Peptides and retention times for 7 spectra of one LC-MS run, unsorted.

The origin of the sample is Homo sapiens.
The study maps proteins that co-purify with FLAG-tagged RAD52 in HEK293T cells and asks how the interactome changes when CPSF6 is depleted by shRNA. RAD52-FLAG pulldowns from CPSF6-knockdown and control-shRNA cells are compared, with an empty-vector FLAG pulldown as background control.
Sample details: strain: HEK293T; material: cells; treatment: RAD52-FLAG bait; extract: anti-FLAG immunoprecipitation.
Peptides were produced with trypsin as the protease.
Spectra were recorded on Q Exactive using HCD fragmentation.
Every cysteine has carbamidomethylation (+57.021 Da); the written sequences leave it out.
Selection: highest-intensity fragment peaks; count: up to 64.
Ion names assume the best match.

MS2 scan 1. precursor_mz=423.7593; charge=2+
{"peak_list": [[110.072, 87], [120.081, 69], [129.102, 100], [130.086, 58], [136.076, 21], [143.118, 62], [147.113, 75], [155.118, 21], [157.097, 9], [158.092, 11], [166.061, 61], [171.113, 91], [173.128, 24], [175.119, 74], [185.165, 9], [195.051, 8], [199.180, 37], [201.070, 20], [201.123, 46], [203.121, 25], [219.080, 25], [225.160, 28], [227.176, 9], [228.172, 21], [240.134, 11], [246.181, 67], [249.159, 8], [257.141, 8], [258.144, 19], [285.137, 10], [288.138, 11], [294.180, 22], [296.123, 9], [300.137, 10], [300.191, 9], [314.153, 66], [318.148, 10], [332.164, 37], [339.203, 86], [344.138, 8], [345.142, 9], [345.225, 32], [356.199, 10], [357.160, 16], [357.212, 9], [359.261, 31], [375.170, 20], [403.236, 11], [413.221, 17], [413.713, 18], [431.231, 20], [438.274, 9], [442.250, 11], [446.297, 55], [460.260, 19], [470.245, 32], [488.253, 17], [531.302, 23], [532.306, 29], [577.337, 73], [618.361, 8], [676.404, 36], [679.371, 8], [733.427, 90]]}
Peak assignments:
147.113  y1
246.181  y2
359.261  y3
446.297  y4
577.337  y5
676.404  y6
733.427  y7
171.113  b2
488.253  b5
129.102  y1-H2O
130.086  y1-NH3
228.172  y2-H2O
470.245  b5-H2O
143.118  a2
460.260  a5
288.138  GVM internal
300.137  VMS-H2O internal
300.191  SLV internal
314.153  MSL-H2O internal
318.148  VMS internal
332.164  MSL internal
375.170  GVMS internal
431.231  VMSL internal
Top candidate: IGVMSLVK (0.99)
RT (min): 47.9

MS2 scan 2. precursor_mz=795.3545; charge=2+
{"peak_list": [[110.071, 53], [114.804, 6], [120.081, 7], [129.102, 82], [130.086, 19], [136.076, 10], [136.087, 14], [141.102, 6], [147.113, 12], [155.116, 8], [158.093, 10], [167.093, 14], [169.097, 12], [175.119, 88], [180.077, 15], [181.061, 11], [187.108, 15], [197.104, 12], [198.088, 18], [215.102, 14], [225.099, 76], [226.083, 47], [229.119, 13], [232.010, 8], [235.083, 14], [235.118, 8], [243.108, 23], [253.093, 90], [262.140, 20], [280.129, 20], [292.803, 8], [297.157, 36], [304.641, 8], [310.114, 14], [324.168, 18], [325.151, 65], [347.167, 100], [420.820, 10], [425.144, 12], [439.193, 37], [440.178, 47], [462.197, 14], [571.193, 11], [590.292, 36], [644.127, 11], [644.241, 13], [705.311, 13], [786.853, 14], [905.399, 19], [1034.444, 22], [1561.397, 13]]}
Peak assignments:
175.119  y1
347.167  y3
462.197  y4
590.292  y5
705.311  y6
905.399  y8
1034.444  y9
243.108  b2
158.093  y1-NH3
225.099  b2-H2O
226.083  b2-NH3
324.168  b3-H2O
325.151  b3-NH3
439.193  b4-H2O
440.178  b4-NH3
786.853  prec-NH3++
187.108  VD-CO internal
215.102  VD internal
229.119  VE internal
Top candidate: QNVDVEAEDKDGDR (0.99)
RT (min): 13.9

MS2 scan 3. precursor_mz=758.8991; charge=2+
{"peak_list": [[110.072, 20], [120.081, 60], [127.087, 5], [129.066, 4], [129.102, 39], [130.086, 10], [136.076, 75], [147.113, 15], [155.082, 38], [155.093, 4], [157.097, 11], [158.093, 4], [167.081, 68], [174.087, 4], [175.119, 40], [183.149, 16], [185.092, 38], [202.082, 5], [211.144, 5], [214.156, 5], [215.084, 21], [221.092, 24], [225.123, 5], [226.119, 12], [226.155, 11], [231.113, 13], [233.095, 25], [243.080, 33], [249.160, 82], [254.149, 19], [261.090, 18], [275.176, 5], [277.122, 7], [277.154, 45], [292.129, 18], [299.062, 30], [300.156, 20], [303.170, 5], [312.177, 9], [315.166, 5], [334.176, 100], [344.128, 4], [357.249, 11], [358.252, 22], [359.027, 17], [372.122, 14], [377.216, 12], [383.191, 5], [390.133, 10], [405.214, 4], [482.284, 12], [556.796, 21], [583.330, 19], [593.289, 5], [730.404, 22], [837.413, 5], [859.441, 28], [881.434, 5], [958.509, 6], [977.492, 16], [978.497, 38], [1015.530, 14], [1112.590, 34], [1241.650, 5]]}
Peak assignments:
175.119  y1
312.177  y2
482.284  y4
583.330  y5
730.404  y6
859.441  y7
958.509  y8
1015.530  y9
1112.590  y10
556.796  y10++
277.154  b2
334.176  b3
405.214  b4
158.093  y1-NH3
249.160  a2
377.216  a4
127.087  PG-CO internal
129.066  GA internal
129.102  GV-CO internal
155.082  PG internal
157.097  GV internal
221.092  YG internal
226.119  GAP internal
254.149  PGV internal
292.129  YGA internal
383.191  PGVE internal
110.072  immonium H
120.081  immonium F
136.076  immonium Y
Top candidate: IYGAPGVEFTGLHR (0.99)
RT (min): 48.3

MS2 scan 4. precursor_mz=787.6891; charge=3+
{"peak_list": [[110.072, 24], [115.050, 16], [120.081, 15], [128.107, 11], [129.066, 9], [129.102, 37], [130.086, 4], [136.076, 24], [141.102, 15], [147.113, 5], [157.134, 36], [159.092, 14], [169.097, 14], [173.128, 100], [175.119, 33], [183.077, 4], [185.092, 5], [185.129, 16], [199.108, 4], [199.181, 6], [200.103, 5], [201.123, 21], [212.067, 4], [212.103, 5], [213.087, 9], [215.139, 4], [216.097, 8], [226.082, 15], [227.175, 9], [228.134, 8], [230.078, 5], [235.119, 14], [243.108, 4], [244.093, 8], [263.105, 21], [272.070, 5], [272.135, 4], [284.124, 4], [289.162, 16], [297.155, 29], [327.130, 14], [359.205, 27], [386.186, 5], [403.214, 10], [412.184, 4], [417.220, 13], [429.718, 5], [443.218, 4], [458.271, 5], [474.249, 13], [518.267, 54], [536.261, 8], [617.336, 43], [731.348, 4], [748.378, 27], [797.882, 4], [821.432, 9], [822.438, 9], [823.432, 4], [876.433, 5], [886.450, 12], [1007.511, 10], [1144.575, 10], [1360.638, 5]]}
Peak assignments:
175.119  y1
403.214  y3
474.249  y4
821.432  y7
1007.511  y8
1144.575  y9
1360.638  y11
797.882  y13++
201.123  b2
386.186  y3-NH3
173.128  a2
110.072  immonium H
120.081  immonium F
136.076  immonium Y
159.092  immonium W
Top candidate: TVECYNPHTDHWSFLAPMR (0.99)
RT (min): 53.6

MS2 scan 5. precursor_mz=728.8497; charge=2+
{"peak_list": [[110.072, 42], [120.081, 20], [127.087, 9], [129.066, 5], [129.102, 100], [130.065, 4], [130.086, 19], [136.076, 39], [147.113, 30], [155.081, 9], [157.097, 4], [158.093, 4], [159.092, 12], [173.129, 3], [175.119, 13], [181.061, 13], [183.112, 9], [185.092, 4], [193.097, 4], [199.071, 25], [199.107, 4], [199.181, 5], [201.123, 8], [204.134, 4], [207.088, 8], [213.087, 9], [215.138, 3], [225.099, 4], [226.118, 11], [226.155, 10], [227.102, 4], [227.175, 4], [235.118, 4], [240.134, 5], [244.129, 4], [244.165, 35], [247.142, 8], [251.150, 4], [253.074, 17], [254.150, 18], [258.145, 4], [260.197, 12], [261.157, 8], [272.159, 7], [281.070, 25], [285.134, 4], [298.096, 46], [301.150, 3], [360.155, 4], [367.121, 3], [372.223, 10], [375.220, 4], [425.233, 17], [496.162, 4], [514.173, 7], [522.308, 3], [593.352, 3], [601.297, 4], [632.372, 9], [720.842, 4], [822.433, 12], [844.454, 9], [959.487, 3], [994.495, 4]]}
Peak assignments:
147.113  y1
244.165  y2
372.223  y4
632.372  y6
844.454  y8
298.096  b2
514.173  b4
129.102  y1-H2O
130.086  y1-NH3
226.155  y2-H2O
367.121  b3-H2O
496.162  b4-H2O
226.118  GAP internal
360.155  PDF internal
601.297  PDFLGA internal
110.072  immonium H
120.081  immonium F
Top candidate: CHSEVPDFLGAPK (0.99)
RT (min): 39.5

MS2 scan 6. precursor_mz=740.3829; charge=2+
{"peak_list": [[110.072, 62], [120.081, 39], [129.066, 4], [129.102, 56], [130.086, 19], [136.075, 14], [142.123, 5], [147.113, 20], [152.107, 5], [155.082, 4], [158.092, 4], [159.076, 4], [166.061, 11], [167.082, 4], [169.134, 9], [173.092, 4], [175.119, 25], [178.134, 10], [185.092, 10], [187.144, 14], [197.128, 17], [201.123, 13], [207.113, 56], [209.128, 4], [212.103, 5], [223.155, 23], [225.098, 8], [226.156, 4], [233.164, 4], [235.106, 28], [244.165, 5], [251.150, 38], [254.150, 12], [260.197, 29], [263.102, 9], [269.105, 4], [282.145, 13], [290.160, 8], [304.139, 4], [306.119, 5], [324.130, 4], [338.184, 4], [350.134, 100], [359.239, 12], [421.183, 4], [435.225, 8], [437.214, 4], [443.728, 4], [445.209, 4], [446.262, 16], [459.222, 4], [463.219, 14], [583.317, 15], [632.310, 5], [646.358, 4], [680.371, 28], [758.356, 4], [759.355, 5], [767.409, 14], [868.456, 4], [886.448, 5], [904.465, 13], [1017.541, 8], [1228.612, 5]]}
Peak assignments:
147.113  y1
260.197  y2
446.262  y4
583.317  y5
680.371  y6
767.409  y7
904.465  y8
1017.541  y9
235.106  b2
350.134  b3
463.219  b4
129.102  y1-H2O
130.086  y1-NH3
886.448  y8-H2O
443.728  y8-H2O++
445.209  b4-H2O
207.113  a2
435.225  a4
167.082  SP-H2O internal
185.092  SP internal
223.155  IH-CO internal
225.098  HS internal
251.150  IH internal
263.102  FD internal
306.119  HGE-H2O internal
324.130  HGE internal
338.184  IHS internal
421.183  PHGE internal
437.214  HGEL internal
110.072  immonium H
120.081  immonium F
Top candidate: SFDLIHSPHGELK (0.99)
RT (min): 32.0

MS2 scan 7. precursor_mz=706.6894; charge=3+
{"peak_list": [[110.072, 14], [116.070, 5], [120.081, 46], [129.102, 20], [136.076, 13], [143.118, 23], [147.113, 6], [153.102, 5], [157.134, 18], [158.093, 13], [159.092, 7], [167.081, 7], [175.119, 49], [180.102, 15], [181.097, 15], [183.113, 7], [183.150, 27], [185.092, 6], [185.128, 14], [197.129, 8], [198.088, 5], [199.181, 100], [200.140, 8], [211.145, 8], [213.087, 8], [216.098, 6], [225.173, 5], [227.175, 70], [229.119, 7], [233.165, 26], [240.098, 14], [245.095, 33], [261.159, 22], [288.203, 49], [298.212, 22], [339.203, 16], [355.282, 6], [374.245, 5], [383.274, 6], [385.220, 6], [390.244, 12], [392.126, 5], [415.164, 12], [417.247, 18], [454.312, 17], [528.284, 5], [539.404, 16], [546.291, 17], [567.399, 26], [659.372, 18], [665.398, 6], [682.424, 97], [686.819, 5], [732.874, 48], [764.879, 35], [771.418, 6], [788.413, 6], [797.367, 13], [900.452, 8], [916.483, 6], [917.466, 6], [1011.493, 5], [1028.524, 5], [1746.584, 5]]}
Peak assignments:
175.119  y1
288.203  y2
417.247  y3
546.291  y4
659.372  y5
788.413  y6
916.483  y7
383.274  b3
454.312  b4
567.399  b5
682.424  b6
390.244  b7++
158.093  y1-NH3
528.284  y4-H2O
665.398  b6-NH3
355.282  a3
539.404  a5
298.212  LLA internal
Top candidate: RLLALDPM[Oxidation]M[Oxidation]EQEIEEIR (0.99)
RT (min): 65.1